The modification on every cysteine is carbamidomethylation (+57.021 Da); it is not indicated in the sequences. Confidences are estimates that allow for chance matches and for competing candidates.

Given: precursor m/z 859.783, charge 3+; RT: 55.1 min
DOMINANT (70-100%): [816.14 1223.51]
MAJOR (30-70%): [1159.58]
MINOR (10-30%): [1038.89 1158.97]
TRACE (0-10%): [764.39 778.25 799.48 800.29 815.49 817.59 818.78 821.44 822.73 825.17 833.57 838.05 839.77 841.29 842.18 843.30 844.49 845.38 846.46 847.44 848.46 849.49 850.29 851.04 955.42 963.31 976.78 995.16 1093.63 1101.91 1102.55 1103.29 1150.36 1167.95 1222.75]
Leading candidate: LNYIEGTKM[Oxidation]LAAYLYEVSQLKN, probability 90%
Mods: oxidation on M9
Formula: C117H185N27O36S
Explained intensity: 66%
Protein: Cytosolic non-specific dipeptidase (Cndp2, Q9D1A2)
Organism: Mus musculus
Stretches of unproven order: L1-Y15, E16-V17, Q19-L20
Explained peaks:
| m/z | ion |
|---|---|
| 816.14 | b21^3 |
| 817.59 | y7 |
| 818.78 | y7+i |
| 995.16 | b17^2 |
| 1038.89 | b18^2 |
| 1159.58 | b20^2 |
| 1223.51 | b21^2 |

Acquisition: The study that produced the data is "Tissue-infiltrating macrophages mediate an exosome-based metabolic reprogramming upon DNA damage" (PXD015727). Organism(s): Mus musculus. Recorded for this sample: run type: fraction series; material: bone marrow-derived macrophage conditioned medium; medium: serum-free medium; time: 24 hours culture; extract: SDS-PAGE gel slices, in-gel trypsin digest. Protease used: trypsin. Analysis was carried out on LTQ Orbitrap. Low-resolution MS/MS; allow 0.5 m/z on fragment masses.